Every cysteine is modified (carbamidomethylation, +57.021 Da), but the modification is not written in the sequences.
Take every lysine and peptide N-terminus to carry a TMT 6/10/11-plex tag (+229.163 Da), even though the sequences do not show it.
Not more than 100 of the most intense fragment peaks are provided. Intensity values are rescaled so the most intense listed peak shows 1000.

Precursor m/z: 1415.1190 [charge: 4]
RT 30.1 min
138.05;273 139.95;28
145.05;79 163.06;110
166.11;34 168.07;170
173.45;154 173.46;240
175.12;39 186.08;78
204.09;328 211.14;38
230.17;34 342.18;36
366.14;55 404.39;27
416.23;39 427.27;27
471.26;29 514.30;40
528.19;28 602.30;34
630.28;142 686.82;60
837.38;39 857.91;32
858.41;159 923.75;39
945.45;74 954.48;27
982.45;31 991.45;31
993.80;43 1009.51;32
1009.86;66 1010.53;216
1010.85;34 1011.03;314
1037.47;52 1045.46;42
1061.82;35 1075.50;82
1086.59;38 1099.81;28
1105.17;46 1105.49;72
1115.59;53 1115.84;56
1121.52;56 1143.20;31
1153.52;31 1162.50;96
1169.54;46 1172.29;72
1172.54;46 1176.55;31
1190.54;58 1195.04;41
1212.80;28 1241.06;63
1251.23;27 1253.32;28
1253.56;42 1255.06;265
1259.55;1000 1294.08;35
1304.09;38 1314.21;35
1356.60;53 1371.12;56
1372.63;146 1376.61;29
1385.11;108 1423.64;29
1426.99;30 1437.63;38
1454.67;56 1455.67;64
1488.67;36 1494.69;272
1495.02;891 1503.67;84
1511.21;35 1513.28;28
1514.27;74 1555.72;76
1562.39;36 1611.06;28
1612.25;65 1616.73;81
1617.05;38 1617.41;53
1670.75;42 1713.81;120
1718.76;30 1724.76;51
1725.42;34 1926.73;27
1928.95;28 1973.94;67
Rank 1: GEYFVEMYYRN[Glycan:HexNAc2Hex6]ETQHEPYPLMLPGCSPSCPLER
Confidence in the match: 90%
Chemical formula: C239[13C]4H367N48[15N]O97S4
Calculated monoisotopic mass: 5656.4279 Da
Bond coverage: 12 of 32
Source protein: Prostatic acid phosphatase (ACP3, P15309)
Position in protein: 323-355
Taxon: Homo sapiens
Observed mass: 5656.447 Da
Assignments: 1259.55 y11, 1495.02 Y1+++ M+1, 204.09 HexNAc oxonium, 138.05 HexNAc fragment oxonium, 1494.69 Y1+++, 168.07 HexNAc-2H2O oxonium, 858.41 y7, 1372.63 y12, 630.28 y11++, 1713.81 y15, 1162.50 y10, 1503.67 y13, 186.08 HexNAc-H2O oxonium, 945.45 y8, 1973.94 y17, 686.82 y12++, 366.14 HexHexNAc oxonium, 514.30 y4, 416.23 b2, 175.12 y1, 211.14 internal PL, 1562.39 Y2+++, 342.18 internal PLM, 602.30 internal PYPLM, 230.17 whole tag, 1153.52 b16++, 1426.99 Y0+++, 1718.76 y28-H2O++, 471.26 internal PYPL, 528.19 Hex2HexNAc oxonium, 954.48 b6

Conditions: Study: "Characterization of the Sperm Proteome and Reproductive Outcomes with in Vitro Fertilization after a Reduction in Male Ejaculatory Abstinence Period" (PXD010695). Taxon: Homo sapiens. Conditions of this sample: material: sperm from semen; clinical group: normal. Cleaved with trypsin. Instrument: Orbitrap Fusion; fragmentation: HCD.